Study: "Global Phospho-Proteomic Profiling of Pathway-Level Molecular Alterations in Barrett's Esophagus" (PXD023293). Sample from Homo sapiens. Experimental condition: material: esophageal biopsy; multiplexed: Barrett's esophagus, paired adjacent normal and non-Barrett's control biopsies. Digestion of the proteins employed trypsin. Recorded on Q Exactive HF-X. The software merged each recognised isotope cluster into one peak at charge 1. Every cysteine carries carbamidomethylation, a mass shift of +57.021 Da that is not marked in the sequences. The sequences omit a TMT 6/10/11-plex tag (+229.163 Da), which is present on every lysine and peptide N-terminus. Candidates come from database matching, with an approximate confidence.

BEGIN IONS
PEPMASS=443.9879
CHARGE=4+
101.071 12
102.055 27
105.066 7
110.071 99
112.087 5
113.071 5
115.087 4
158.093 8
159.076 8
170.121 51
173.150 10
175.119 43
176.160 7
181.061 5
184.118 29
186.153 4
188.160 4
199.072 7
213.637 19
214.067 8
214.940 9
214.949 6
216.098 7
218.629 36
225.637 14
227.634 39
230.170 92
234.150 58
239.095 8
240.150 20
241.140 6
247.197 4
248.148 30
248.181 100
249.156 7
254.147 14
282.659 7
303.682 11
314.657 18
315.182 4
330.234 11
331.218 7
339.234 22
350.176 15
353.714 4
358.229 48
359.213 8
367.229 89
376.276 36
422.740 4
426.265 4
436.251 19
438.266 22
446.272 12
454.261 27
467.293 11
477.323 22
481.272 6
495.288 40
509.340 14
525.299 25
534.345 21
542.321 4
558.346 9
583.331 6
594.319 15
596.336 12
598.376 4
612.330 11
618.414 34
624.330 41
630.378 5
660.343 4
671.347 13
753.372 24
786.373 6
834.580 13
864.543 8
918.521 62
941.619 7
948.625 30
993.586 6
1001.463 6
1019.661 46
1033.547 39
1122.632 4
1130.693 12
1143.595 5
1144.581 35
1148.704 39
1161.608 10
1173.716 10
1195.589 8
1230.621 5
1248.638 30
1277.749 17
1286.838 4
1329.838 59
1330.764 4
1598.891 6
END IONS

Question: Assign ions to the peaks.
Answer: 102.055 imm. E; 110.071 imm. H; 112.087 imm. R-NH3; 158.093 y1-NH3; 175.119 y1; 184.118 b1^2; 230.170 cleaved tag; 241.140 b2^2; 314.657 b3^2; 339.234 a1; 367.229 b1; 481.272 b2

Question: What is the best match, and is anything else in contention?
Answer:
#1 HNM(ox)LGGCPKER | 95%

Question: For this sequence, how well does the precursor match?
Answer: Calculated m/z 443.9880 implies an error of -0.1 ppm.

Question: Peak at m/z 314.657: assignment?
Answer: Assignment for m/z 314.657: b3^2, i.e. the first 3 residues (HNM), charge 2+.

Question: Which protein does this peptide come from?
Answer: Glutathione S-transferase class-mu 26 kDa isozyme (P08515, Schistosoma japonicum), residues 79 to 89.